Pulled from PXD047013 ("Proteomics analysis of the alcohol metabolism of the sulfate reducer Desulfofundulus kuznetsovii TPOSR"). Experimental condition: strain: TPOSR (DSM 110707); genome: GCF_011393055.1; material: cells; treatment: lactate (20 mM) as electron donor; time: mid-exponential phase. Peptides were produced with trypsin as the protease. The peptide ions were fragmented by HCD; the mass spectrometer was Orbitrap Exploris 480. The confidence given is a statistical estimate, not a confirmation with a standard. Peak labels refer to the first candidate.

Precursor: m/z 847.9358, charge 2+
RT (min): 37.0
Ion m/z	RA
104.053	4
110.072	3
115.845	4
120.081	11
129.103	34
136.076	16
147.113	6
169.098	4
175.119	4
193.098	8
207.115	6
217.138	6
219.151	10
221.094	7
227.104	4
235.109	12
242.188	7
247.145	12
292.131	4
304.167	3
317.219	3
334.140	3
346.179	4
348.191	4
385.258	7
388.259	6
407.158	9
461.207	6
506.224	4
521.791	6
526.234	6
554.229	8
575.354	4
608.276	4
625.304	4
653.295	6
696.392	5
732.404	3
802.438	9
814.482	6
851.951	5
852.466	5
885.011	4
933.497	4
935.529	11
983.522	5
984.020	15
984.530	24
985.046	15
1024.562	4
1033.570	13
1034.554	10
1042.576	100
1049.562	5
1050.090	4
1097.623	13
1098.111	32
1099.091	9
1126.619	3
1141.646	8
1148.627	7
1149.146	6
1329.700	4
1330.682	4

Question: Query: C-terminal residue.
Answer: R, that is, arginine.

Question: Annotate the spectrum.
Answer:
- y10+, 1042.576
- imm(Y), 136.076
- imm(F), 120.081
- b4+, 407.158
- y11+, 1141.646
- b5+, 554.229
- a2+, 193.098
- y3+, 385.258
- b2+, 221.094
- y8+, 814.482
- y10++, 521.791
- a5+, 526.234
- b6+, 653.295
- y10-H2O+, 1024.562
- y1+, 175.119
- b3+, 292.131
- a6+, 625.304
- imm(M), 104.053
- internal ADF, 334.140

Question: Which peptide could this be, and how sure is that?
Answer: GYADFVPMGASTIPLR
Confidence: 0.99
Alternatives: none

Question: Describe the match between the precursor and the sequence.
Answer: The m/z calculates to 847.9322, so the error is +4.3 ppm.

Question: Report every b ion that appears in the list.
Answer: b2, b3, b4, b5 and b6.